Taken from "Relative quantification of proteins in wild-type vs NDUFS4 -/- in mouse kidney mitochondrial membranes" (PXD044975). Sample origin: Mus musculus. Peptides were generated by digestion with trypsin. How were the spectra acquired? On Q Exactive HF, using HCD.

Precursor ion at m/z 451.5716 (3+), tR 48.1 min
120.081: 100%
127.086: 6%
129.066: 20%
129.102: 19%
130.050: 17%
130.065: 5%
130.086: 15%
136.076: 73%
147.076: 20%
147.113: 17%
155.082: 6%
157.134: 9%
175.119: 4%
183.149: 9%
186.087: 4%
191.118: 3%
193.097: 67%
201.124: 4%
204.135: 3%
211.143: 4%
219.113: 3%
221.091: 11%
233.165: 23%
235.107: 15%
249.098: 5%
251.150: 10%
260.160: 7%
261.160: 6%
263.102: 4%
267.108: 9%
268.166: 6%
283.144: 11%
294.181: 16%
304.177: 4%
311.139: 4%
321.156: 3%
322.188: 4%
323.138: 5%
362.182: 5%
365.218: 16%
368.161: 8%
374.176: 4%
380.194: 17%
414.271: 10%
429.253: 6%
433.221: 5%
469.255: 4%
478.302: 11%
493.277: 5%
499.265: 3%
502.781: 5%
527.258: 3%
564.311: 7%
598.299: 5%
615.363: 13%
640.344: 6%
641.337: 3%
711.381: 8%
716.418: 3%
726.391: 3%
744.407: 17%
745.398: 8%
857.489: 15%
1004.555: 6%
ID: GAGYFLEHLAFK - 99%
PTMs: none | Theoretical neutral mass: 1351.6925 Da | Error: +0.4 ppm | Protein match: Cytochrome b-c1 complex subunit 1, mitochondrial (Uqcrc1, Q9CZ13) | Residues: 88-99 | Protein's organism: Mus musculus
Explained peaks: 120.081 imm F; 129.066 b2+; 129.102 y1-H2O+; 130.086 y1-NH3+; 136.076 imm Y; 147.113 y1+; 186.087 b3+; 191.118 int(AF-CO); 193.097 int(GY-CO); 219.113 int(AF); 221.091 int(GY); 233.165 int(FL-CO); 249.098 int(EH-H2O); 251.150 int(HL); 261.160 int(FL); 267.108 int(EH); 283.144 int(YF-CO); 294.181 y2+; 311.139 int(YF); 322.188 int(HLA); 362.182 int(LEH-H2O); 365.218 y3+; 368.161 int(GYF); 380.194 int(LEH); 469.255 int(HLAF); 478.302 y4+; 493.277 int(LEHL); 502.781 y8++; 527.258 int(FLEH); 615.363 y5+; 726.391 y6-H2O+; 744.407 y6+; 857.489 y7+; 1004.555 y8+